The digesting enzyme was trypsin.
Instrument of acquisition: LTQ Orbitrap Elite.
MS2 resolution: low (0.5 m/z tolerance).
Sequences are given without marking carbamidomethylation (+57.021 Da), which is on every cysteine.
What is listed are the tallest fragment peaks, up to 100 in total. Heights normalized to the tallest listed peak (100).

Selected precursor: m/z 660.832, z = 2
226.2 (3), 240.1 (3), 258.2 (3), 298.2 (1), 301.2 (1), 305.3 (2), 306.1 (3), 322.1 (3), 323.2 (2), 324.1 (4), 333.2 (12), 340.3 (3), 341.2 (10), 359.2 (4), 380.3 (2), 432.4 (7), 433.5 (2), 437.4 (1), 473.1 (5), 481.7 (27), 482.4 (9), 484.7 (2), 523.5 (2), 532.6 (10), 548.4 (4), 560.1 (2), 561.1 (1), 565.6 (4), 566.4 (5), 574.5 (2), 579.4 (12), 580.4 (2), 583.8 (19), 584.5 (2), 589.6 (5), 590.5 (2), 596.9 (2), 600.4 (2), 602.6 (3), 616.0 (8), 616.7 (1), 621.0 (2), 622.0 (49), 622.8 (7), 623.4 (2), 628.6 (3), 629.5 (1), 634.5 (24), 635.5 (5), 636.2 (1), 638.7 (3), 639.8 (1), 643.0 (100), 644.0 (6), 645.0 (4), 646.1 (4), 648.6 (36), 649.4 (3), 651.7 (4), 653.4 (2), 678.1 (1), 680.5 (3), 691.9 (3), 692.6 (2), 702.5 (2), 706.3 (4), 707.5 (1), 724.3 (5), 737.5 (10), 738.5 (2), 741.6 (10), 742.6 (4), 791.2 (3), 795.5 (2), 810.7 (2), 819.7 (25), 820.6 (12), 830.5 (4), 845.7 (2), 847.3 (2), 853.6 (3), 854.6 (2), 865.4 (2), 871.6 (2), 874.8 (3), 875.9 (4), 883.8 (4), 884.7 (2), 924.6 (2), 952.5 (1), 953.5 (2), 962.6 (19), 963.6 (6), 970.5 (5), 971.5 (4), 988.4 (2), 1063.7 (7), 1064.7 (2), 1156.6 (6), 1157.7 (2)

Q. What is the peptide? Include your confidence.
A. EQTPQGTFVWK (confidence 0.99)

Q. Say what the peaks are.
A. 333.2: y2, 432.4: y3, 579.4: y4, 680.5: y5, 737.5: y6, 962.6: y8, 481.7: y8++, 1063.7: y9, 532.6: y9++, 258.2: b2, 359.2: b3, 240.1: b2-H2O, 341.2: b3-H2O, 566.4: b5-H2O, 724.3: b7-H2O, 970.5: b9-H2O, 1156.6: b10-H2O, 433.5: y3 M+1, 580.4: y4 M+1, 738.5: y6 M+1, 963.6: y8 M+1, 1064.7: y9 M+1

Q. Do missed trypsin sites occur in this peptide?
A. Count: 0.

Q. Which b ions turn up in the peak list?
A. b2 and b3.

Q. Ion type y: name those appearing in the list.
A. y2, y3, y4, y5, y6, y8 and y9.